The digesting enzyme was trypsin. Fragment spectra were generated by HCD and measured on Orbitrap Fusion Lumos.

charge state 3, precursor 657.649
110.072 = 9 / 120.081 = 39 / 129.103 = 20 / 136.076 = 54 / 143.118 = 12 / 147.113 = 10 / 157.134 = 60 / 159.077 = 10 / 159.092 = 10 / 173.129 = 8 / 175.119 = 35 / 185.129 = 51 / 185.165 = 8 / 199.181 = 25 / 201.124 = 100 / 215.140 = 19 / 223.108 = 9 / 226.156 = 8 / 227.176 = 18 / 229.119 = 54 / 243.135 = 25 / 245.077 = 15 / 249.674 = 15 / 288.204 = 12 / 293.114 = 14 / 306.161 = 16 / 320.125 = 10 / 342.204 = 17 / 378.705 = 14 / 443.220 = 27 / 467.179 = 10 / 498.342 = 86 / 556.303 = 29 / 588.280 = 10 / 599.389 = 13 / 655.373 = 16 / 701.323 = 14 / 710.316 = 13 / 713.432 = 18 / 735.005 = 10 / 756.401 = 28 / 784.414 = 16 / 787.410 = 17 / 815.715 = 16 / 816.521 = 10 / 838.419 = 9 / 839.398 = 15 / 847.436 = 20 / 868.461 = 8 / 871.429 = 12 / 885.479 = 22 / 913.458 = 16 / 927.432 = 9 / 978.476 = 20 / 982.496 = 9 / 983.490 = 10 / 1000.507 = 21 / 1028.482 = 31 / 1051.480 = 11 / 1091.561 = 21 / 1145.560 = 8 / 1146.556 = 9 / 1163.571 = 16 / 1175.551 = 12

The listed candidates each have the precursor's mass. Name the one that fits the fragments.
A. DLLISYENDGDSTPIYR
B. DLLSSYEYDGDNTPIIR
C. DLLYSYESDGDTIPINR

Answer: B
The b and y ions that match come to 3 for A, 11 for B and 6 for C.

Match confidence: 99%
Labelled peaks: Imm-Y (136.076), y1 (175.119), a2 (201.124), b2 (229.119), y4++ (249.674), y2 (288.204), b3 (342.204), int. SSYE (467.179), y4 (498.342), y5 (599.389), y6 (713.432), y8-NH3 (868.461), y8 (885.479), y9-H2O (982.496), y9-NH3 (983.490), y9 (1000.507), y10-H2O (1145.560), y10-NH3 (1146.556), y10 (1163.571)
Apparently also in the isolation window: IALETPKENDVDEFDEEVLHMR, 4+, precursor 658.07. Ions: b2 (185.129), y2 (306.161), y3 (443.220), y4 (556.303), y5 (655.373), y6 (784.414), y7 (913.458), y8 (1028.482), y9 (1175.551)